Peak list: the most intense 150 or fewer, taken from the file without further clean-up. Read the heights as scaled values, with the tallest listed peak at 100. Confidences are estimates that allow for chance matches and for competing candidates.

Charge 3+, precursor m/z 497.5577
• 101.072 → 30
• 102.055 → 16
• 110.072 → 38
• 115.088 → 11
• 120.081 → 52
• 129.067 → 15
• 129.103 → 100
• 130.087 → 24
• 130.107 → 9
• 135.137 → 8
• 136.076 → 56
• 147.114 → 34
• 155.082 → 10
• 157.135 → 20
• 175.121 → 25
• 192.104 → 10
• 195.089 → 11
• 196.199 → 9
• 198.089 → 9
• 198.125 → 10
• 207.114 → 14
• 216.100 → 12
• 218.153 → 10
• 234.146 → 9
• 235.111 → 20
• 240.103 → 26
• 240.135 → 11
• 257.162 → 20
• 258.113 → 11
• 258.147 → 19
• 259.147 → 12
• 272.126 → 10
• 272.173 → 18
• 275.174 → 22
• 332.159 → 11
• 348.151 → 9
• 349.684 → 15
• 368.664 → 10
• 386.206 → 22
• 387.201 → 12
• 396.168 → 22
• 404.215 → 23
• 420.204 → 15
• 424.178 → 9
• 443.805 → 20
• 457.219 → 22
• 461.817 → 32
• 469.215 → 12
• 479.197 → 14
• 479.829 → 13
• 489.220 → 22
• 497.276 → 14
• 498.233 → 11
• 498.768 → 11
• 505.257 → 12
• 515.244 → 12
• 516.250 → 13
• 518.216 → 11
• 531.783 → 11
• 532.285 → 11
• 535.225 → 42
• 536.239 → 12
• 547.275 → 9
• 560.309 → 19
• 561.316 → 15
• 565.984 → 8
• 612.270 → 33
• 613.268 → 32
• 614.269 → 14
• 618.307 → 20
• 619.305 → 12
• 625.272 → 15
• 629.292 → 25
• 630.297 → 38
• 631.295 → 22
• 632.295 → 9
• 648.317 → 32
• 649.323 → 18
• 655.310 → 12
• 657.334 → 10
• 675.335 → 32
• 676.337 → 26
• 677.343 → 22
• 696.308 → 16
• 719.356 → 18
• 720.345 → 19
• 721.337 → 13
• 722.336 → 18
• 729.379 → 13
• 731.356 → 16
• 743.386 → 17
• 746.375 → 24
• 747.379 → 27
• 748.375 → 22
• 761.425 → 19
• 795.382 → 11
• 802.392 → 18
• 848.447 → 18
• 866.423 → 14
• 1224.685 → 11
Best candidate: HGSNTQAM(ox)IDNMR (confident, 99%)
Mods: oxidation on M8
Elemental formula: C57H95N21O22S2
Calculated mass: 1489.6402 Da
Precursor mass error: +7.4 ppm
From protein: Protoporphyrinogen oxidase (HEM14, P40012)
Position in protein: 211-223
Protein's organism: Saccharomyces cerevisiae
Identified fragments: immonium Q = 101.072, immonium H = 110.072, y1 = 175.121, b2 = 195.089, b5-H2O²⁺ = 240.103, b4 = 396.168, y3 = 420.204, b5-H2O = 479.197, y8-NH3²⁺ = 489.220, y4 = 535.225, b10²⁺ = 536.239, b6 = 625.272, y5 = 648.317, y5 iso1 = 649.323, b7 = 696.308, y6-CH4SO = 731.356, y7-CH4SO = 802.392

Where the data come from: Sample source (organism): Saccharomyces cerevisiae. Proteins were subjected to digestion with trypsin. Frag. method: HCD.